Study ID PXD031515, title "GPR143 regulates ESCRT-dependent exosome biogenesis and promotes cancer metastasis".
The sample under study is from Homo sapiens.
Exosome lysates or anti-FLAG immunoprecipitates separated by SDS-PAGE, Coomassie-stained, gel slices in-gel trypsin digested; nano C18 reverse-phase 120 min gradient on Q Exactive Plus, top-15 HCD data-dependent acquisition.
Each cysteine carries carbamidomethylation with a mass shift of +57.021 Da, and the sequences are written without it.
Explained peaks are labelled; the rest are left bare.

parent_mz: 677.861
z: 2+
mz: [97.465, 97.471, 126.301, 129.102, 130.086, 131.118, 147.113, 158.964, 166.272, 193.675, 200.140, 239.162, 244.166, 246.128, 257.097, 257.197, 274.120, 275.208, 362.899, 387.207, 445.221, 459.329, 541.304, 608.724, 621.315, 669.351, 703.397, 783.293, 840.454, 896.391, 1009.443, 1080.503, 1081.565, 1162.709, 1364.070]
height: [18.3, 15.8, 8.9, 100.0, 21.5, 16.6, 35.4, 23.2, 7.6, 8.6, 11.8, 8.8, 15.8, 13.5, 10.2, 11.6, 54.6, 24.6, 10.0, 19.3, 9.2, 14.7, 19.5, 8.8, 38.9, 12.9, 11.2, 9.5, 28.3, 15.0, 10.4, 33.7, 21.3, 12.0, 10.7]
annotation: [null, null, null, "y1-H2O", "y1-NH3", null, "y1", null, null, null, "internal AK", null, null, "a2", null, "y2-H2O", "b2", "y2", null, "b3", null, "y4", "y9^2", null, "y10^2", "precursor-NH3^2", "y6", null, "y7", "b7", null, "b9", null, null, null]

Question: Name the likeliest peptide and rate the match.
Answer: LCLQHEDLAKK
Est. probability: 0.99

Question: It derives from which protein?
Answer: Condensin-2 complex subunit D3 (NCAPD3, P42695), residues 930 to 940.